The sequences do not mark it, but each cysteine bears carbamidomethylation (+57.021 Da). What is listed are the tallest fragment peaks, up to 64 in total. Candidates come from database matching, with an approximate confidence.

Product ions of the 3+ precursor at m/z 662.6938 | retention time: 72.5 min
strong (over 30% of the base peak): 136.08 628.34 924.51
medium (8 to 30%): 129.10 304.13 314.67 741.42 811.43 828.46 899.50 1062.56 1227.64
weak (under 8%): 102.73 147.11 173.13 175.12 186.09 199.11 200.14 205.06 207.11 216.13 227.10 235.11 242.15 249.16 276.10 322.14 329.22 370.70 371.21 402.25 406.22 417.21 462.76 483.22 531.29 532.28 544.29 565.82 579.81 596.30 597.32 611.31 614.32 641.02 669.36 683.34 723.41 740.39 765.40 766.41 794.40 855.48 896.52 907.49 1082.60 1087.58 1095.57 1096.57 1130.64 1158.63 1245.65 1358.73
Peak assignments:
175.12 y1
402.25 y4
531.29 y5
628.34 y6
314.67 y6^2+
741.42 y7
371.21 y7^2+
828.46 y8
899.50 y9
1062.56 y10
329.22 b3
669.36 b6
740.39 b7
370.70 b7^2+
811.43 b8
406.22 b8^2+
924.51 b9
462.76 b9^2+
1087.58 b10
544.29 b10^2+
579.81 b11^2+
1245.65 b12
1358.73 b13
611.31 y6-NH3
723.41 y7-H2O
794.40 b8-NH3
907.49 b9-NH3
1227.64 b12-H2O
614.32 b12-H2O^2+
896.52 a9
186.09 NA internal
199.11 PE-CO internal
207.11 YA-CO internal
227.10 PE internal
235.11 YA internal
304.13 YAS-H2O internal
322.14 YAS internal
483.22 PENAA internal
596.30 PENAAI internal
136.08 imm Y
Proposed peptide: KLSPENAAIYASLPEGVAR - confident, 98%
Chemical formula: C88H144N24O28; Theoretical neutral mass: 1985.0582 Da; Precursor mass error: +0.7 ppm; Share of listed intensity explained: 87%; Backbone bonds with an ion: 12 of 18; From protein: Pyrophosphate--fructose 6-phosphate 1-phosphotransferase (pfp, A0A414LLC1); Protein positions: 350-368; Taxon: Bacteroides intestinalis; Observed mass: 1985.060 Da

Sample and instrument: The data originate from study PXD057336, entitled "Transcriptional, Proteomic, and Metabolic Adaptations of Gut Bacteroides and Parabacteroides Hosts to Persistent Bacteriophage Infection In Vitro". Enzymatic digestion was performed using trypsin. Fragmentation: HCD; instrument: Orbitrap Exploris 480.